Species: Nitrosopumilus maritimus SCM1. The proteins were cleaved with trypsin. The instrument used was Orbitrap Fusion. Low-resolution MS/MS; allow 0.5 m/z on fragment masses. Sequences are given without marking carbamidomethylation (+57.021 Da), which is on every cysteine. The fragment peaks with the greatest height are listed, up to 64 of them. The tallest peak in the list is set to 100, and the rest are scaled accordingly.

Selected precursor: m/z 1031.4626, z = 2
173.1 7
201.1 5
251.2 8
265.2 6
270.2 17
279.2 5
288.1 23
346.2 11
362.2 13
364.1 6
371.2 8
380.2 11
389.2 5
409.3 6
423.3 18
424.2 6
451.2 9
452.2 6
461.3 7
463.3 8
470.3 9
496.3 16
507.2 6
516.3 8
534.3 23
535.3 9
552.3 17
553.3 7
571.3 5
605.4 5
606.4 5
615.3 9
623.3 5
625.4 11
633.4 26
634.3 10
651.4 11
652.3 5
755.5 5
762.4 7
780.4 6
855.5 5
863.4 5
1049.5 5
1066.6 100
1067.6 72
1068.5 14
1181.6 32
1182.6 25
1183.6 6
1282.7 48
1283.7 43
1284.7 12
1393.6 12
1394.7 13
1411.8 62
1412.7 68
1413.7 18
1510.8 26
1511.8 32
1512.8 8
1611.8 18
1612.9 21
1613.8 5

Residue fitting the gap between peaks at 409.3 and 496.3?
Observed 87.0, residue mass 87.0, matched to serine (S).

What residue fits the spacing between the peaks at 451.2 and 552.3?
A residue mass of 101.0, that of threonine (T), matches the observed gap of 101.1.

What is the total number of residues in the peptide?
18 residues.

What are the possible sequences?
ATDYTVETDPNTEESYVK
How sure: 99%

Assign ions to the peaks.
  173.1 b2
  270.2 b3-H2O
  288.1 b3
  409.3 y3
  423.3 a4
  451.2 b4
  496.3 y4
  534.3 b5-H2O
  535.3 b5-H2O isotope
  552.3 b5
  553.3 b5 isotope
  623.3 a6
  625.4 y5
  633.4 b6-H2O
  634.3 b6-H2O isotope
  651.4 b6
  652.3 b6 isotope
  762.4 b7-H2O
  780.4 b7
  855.5 y7
  863.4 b8-H2O
  1049.5 y9-NH3
  1066.6 y9
  1067.6 y9 isotope
  1181.6 y10
  1182.6 y10 isotope
  1282.7 y11
  1283.7 y11 isotope
  1393.6 y12-H2O
  1394.7 y12-NH3
  1411.8 y12
  1412.7 y12 isotope
  1510.8 y13
  1611.8 y14
  1612.9 y14 isotope

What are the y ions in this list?
y3, y4, y5, y7, y9, y10, y11, y12, y13 and y14.

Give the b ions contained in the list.
b2, b3, b4, b5, b6 and b7.

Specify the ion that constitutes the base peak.
m/z 1066.6: y9, the last 9 residues (PNTEESYVK), charge 1+.

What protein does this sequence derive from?
Uncharacterized protein (Nmar_0478, A9A188), residues 473 to 490.